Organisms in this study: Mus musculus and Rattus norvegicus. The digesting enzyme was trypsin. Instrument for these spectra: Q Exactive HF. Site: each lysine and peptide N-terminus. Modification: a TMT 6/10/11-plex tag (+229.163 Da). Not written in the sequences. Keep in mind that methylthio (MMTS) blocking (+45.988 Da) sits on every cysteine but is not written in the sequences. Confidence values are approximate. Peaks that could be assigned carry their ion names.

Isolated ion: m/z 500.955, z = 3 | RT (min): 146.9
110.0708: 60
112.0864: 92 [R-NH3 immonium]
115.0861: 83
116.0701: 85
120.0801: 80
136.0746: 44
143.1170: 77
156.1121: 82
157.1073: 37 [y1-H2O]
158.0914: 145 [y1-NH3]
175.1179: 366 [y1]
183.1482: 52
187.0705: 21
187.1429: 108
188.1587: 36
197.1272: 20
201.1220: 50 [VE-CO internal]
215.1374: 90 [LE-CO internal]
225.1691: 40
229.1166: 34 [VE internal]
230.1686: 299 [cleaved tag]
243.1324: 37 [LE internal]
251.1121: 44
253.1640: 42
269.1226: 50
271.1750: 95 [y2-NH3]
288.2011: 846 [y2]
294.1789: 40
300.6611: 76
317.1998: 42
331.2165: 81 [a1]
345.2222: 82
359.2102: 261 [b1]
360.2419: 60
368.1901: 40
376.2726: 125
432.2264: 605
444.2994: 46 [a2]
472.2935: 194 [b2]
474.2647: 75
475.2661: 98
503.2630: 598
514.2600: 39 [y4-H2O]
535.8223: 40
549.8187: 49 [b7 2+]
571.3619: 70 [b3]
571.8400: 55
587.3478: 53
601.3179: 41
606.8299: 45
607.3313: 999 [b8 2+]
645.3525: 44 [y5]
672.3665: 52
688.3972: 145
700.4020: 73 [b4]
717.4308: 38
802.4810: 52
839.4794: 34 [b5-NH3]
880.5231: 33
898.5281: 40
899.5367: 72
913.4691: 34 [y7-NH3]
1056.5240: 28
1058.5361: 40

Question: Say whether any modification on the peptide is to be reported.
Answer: No, none.

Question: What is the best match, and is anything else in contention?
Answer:
1. ELVERLEDLR (prob. 99%)